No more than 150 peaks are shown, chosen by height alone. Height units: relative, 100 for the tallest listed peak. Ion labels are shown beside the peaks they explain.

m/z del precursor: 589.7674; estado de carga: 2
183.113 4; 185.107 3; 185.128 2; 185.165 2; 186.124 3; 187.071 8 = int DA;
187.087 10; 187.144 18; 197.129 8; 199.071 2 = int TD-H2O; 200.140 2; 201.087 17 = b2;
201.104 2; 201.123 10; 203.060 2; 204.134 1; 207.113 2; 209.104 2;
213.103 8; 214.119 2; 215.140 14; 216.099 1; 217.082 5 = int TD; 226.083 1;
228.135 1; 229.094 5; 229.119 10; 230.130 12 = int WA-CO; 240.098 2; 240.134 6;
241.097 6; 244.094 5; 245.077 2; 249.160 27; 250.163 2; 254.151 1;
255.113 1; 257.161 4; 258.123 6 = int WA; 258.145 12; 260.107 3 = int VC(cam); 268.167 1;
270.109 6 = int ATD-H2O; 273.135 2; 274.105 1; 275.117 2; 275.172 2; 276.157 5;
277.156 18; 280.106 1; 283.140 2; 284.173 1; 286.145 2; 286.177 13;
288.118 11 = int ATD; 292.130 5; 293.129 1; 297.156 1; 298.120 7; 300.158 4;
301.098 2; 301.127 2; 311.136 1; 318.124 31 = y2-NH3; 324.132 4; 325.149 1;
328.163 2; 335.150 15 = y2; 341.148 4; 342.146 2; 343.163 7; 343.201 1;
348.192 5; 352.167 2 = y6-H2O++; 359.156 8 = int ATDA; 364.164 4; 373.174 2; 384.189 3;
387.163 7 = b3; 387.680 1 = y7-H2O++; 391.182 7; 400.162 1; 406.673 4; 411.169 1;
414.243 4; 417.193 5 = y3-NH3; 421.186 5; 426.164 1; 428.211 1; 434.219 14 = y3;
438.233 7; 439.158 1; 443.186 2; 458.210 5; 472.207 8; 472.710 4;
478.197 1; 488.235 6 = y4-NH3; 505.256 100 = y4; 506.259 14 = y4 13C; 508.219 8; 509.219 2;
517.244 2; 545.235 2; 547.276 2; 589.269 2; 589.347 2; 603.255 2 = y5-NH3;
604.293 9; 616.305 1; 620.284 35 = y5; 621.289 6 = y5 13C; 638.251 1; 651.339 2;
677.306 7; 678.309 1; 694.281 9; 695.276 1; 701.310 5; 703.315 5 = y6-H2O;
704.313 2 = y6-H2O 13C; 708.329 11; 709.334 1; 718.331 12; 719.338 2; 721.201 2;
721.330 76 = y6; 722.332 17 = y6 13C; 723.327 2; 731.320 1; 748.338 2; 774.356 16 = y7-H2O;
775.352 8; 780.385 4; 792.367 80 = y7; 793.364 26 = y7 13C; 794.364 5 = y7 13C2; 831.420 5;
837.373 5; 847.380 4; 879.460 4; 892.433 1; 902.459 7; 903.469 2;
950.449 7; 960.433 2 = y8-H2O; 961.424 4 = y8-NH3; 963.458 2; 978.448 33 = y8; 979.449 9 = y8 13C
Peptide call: AEWATDAVC(cam)R
Probability: 99%
Precursor mass error: +1.4 ppm
Matched intensity: 55%
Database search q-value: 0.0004
Measured neutral mass: 1177.520 Da
Order not shown by the fragments: A1-E2, C9-R10

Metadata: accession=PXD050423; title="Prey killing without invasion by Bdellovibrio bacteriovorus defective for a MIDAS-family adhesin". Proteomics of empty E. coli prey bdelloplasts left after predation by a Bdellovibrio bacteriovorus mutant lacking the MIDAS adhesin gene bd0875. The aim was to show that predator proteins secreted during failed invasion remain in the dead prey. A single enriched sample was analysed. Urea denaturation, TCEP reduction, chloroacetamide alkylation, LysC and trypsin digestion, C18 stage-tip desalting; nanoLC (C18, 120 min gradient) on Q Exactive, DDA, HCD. Conditions of this sample: organism: Escherichia coli prey with Bdellovibrio bacteriovorus predator; strain: B. bacteriovorus HD100 Δbd0875 on E. coli S17-1; material: empty bdelloplasts enriched by Percoll gradient; genotype: predator deletion of bd0875 (MIDAS adhesin). The sample was digested using trypsin. The mass spectrometer used was Q Exactive, with HCD as the fragmentation method.